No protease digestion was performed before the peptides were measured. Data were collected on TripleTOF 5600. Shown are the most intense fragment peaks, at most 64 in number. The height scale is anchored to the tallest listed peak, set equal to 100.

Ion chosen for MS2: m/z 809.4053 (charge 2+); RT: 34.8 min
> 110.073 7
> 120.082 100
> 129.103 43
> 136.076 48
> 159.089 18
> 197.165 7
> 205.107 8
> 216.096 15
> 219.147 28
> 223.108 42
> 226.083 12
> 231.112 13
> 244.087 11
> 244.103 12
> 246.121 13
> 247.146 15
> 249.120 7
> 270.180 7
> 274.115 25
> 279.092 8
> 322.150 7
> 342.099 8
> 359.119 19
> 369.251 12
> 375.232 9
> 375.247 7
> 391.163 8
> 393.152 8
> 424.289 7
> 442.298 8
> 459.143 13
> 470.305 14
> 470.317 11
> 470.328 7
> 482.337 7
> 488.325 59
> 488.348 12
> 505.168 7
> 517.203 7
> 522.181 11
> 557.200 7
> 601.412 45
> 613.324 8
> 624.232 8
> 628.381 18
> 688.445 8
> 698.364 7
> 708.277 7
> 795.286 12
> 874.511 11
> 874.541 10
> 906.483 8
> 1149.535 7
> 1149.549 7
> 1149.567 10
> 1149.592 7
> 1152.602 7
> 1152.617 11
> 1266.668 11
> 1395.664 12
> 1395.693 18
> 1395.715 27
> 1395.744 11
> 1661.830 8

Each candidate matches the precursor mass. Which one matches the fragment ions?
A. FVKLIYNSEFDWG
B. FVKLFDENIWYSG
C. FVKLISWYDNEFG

Answer: C, FVKLISWYDNEFG.

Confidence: 99%
Labelled peaks: {"imm F": 120.082, "imm Y": 136.076, "imm W": 159.089, "a(2)": 219.147, "y(2)": 223.108, "internal SW-CO": 246.121, "b(2)": 247.146, "internal SW": 274.115, "internal DNE": 359.119, "b(3)": 375.232, "internal NEF": 391.163, "internal KLIS": 442.298, "b(4)-H2O": 470.317, "b(4)": 488.325, "internal YDNE": 522.181, "b(5)": 601.412, "b(6)": 688.445, "b(11)++": 698.364, "b(7)": 874.511, "b(9)": 1152.602, "b(10)": 1266.668, "b(11)": 1395.693}